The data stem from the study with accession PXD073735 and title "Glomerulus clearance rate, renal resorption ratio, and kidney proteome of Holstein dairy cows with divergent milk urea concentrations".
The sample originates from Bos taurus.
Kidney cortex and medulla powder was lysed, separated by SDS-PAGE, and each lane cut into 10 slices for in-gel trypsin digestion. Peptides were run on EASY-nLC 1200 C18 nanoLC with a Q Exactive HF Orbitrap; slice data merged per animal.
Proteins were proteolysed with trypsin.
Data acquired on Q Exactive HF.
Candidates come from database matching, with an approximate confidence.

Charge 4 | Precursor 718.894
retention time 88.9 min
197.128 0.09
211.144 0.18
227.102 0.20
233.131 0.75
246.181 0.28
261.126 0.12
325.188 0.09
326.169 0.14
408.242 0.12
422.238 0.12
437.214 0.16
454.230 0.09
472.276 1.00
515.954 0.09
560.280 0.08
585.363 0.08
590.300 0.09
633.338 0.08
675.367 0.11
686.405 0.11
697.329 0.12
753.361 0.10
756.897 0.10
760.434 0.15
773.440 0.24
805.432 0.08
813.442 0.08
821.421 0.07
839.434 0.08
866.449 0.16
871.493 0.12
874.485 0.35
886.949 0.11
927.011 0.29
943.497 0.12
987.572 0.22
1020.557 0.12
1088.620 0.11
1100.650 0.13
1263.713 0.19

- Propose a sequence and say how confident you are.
  M(+15.99)IGLEHPLIPVQHQYIITSTIPEVK - 0.99

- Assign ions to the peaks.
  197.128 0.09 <b(2)-CH4SO>
211.144 0.18 <int. PL>
227.102 0.20 <int. PE>
233.131 0.75 <a(2)>
246.181 0.28 <y(2)>
261.126 0.12 <b(2)>
325.188 0.09 <int. PVQ>
326.169 0.14 <int. PEV>
408.242 0.12 <unassigned>
422.238 0.12 <unassigned>
437.214 0.16 <int. GLEH>
454.230 0.09 <b(8)++>
472.276 1.00 <y(4)>
515.954 0.09 <unassigned>
560.280 0.08 <b(5)>
585.363 0.08 <y(5)>
590.300 0.09 <int. PVQHQ>
633.338 0.08 <b(6)-CH4SO>
675.367 0.11 <unassigned>
686.405 0.11 <y(6)>
697.329 0.12 <b(6)>
753.361 0.10 <int. PVQHQY>
756.897 0.10 <unassigned>
760.434 0.15 <unassigned>
773.440 0.24 <y(7)>
805.432 0.08 <b(14)++>
813.442 0.08 <unassigned>
821.421 0.07 <unassigned>
839.434 0.08 <unassigned>
866.449 0.16 <unassigned>
871.493 0.12 <y(23)+++>
874.485 0.35 <y(8)>
886.949 0.11 <b(15)++>
927.011 0.29 <y(16)++>
943.497 0.12 <b(16)++>
987.572 0.22 <y(9)>
1020.557 0.12 <b(9)>
1088.620 0.11 <y(19)++>
1100.650 0.13 <y(10)>
1263.713 0.19 <y(11)>